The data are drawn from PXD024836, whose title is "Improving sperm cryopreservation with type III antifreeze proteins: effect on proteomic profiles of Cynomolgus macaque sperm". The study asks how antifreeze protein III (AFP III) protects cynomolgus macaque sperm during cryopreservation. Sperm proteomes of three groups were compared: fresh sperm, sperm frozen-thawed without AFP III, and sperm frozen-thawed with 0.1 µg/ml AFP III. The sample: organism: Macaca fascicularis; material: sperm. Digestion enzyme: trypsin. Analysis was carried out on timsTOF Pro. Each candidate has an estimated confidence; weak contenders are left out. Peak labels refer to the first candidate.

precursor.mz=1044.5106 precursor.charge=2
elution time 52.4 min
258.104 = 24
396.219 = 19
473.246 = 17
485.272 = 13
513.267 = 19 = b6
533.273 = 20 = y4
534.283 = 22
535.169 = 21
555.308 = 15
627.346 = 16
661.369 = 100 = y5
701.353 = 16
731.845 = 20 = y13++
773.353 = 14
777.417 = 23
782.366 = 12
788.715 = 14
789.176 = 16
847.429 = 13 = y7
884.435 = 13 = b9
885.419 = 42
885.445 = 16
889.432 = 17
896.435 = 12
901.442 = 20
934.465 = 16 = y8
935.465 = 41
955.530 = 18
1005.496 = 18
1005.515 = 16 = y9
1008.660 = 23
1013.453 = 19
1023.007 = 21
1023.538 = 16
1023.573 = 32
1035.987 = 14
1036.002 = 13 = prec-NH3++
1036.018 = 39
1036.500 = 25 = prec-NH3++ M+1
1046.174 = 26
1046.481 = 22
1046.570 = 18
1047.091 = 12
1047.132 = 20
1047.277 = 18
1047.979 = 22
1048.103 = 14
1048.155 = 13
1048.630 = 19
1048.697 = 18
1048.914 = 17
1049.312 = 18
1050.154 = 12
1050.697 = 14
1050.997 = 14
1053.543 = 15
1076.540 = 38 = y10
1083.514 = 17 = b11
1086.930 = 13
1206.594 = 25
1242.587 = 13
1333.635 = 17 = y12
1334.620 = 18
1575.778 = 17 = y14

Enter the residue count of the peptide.
20 residues long.

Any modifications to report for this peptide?
The answer is no.

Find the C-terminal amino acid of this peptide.
Residue: arginine (R).

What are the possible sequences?
  GAALAELEEQAASADKPNFR | firm, 99%

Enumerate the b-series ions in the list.
b6, b9 and b11.

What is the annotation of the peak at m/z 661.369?
The peak at m/z 661.369 is y5: the last 5 residues (KPNFR), charge 1+.

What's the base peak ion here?
m/z 661.369 is y5: the last 5 residues (KPNFR), charge 1+.

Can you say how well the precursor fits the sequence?
A theoretical m/z of 1044.5214 puts the error at -10.4 ppm.